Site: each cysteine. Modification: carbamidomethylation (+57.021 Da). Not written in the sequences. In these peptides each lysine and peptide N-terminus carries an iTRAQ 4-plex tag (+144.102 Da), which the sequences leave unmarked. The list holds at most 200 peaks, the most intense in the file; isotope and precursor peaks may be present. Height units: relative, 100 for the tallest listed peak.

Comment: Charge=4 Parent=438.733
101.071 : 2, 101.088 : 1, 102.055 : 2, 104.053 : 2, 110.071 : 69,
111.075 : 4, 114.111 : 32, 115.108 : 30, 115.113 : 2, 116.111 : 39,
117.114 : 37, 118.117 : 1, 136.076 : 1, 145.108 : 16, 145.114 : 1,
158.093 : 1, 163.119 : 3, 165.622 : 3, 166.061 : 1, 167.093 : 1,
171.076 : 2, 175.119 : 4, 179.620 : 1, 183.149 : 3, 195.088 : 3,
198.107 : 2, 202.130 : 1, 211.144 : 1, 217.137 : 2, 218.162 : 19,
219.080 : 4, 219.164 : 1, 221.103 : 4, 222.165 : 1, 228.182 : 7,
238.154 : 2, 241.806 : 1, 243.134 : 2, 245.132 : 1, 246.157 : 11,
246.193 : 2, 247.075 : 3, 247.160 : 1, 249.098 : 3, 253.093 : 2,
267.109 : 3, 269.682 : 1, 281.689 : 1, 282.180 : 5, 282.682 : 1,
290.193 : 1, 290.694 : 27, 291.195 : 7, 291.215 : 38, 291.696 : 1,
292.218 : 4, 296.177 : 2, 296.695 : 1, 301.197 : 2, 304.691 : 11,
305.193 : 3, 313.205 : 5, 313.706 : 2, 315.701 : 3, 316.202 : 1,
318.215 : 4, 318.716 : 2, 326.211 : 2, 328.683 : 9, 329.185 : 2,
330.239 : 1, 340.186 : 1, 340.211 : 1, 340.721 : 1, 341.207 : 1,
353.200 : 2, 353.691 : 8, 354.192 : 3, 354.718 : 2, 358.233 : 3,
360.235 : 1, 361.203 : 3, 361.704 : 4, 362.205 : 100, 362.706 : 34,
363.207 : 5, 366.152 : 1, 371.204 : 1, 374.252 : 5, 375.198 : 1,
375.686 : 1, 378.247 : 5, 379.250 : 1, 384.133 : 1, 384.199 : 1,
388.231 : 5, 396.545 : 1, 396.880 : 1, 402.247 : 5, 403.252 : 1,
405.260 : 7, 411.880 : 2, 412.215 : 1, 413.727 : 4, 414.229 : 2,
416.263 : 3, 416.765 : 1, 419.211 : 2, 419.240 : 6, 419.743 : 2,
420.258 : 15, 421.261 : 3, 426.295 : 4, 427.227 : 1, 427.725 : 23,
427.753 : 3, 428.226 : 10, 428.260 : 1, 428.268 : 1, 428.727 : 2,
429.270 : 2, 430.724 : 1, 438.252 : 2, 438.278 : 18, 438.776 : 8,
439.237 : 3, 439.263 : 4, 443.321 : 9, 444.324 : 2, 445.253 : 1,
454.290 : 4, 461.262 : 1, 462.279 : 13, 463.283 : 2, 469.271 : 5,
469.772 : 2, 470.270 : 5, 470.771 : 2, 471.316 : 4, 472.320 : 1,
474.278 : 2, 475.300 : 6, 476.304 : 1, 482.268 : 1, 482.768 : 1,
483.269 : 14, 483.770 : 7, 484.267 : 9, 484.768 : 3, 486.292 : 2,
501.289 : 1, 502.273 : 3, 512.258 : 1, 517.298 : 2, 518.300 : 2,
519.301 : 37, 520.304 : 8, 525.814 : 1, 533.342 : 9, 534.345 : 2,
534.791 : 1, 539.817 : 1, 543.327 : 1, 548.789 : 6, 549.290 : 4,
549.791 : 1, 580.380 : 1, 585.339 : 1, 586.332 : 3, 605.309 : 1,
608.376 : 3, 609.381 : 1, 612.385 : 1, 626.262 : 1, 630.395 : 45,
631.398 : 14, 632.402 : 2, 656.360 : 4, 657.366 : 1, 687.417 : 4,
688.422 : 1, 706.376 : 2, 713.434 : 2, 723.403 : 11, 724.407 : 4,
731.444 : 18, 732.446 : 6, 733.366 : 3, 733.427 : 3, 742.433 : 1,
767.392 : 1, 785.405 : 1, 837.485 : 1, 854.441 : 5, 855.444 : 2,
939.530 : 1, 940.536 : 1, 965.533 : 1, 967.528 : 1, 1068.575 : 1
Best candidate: RGIHDMLEHGGNK
P(correct): 0.99
Modified residues: only the fixed ones | Calculated mass: 1750.9141 Da | Matched intensity: 60% | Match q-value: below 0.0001 | Organism: Mus musculus | Observed mass: 1750.903 Da | Order not fixed by the main ion series: R1-G2
Peak annotations:
362.21 → b5++
110.07 → imm. H
116.11 → reporter ion
291.22 → y1
519.30 → y4
117.11 → reporter ion
362.71 → b5++ isotope
114.11 → reporter ion
115.11 → reporter ion
427.73 → b6++
145.11 → whole tag
462.28 → y3
304.69 → b4++
723.40 → b5
428.23 → b6++ isotope
443.32 → a3
328.68 → y5++
353.69 → b5-NH3++
520.30 → y4 isotope
405.26 → y2
548.79 → b8++
363.21 → b5++ 2nd isotope
388.23 → y2-NH3
854.44 → b6
656.36 → y5
471.32 → b3
454.29 → b3-NH3
724.41 → b5 isotope
219.08 → DM-CO internal
111.08 → imm. H isotope
292.22 → y1 isotope
549.29 → b8++ isotope
247.08 → DM internal
608.38 → b4
502.27 → y4-NH3
358.23 → b2
249.10 → EH-H2O internal
267.11 → EH internal
195.09 → HG internal
354.19 → b5-NH3++ isotope
305.19 → b4++ isotope
217.14 → ML-CO internal
253.09 → HD internal
329.19 → y5++ isotope
102.06 → imm. E
463.28 → y3 isotope
296.18 → b4-NH3++
855.44 → b6 isotope
428.73 → b6++ 2nd isotope
115.11 → reporter ion
444.32 → a3 isotope
706.38 → b5-NH3
104.05 → imm. M
411.88 → b9+++
419.21 → b6-NH3++
243.13 → LE internal
353.20 → b5-H2O++
384.20 → y6-H2O++
412.22 → b9+++ isotope
939.53 → a7
657.37 → y5 isotope
501.29 → y4-H2O
341.21 → b2-NH3
179.62 → b2++
580.38 → a4
330.24 → a2
167.09 → HG-CO internal
241.81 → b5+++
472.32 → b3 isotope
384.13 → HDM internal
767.39 → y6-H2O
445.25 → y3-NH3
549.79 → b8++ 2nd isotope
967.53 → b7
118.12 → reporter ion isotope
609.38 → b4 isotope
785.41 → y6
245.13 → ML internal
940.54 → a7 isotope
366.15 → HGGN internal

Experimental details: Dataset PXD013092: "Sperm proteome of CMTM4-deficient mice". The sample originates from Mus musculus. Digestion: trypsin. Which instrument? Q Exactive.